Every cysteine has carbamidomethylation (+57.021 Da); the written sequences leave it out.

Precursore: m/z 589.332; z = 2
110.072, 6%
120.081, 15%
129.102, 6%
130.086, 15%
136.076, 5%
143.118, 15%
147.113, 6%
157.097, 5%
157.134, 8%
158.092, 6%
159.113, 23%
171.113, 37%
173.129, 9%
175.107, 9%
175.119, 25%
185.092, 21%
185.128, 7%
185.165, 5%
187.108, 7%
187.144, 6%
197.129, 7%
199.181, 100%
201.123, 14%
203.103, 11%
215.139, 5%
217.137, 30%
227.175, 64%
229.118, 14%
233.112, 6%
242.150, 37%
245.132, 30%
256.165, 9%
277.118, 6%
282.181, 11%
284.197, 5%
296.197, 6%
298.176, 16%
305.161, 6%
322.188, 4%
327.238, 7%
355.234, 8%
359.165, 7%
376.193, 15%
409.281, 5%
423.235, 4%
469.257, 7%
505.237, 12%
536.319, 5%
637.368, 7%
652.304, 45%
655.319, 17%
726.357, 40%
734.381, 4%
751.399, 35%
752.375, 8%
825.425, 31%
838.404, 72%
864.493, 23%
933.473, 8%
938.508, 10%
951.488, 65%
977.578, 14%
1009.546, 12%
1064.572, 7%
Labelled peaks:
175.12 → y1
376.19 → y3
505.24 → y4
652.30 → y5
838.40 → y7
951.49 → y8
1064.57 → y9
227.18 → b2
158.09 → y1-NH3
359.17 → y3-NH3
933.47 → y8-H2O
409.28 → b4-H2O
199.18 → a2
159.11 → int SV-CO
173.13 → int LS-CO
187.11 → int SV
201.12 → int LS
277.12 → int FE
120.08 → imm. F
Top candidate: LLLSVFENSR - 99%
Theoretical neutral mass: 1176.6503 Da
Backbone bonds with an ion: 7 of 9
Observed mass: 1176.649 Da
Specificity: one end was not made by the enzyme
Order not fixed by the main ion series: S4-V5, N8-S9

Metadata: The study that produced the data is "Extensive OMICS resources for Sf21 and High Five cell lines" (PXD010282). Species listed for the study: Spodoptera frugiperda and Trichoplusia ni. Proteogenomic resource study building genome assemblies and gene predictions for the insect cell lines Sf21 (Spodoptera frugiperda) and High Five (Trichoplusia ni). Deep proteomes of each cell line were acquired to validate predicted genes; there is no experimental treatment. The digesting enzyme was trypsin. Fragment m/z values are singly charged equivalents where a charge could be assigned, and as recorded otherwise.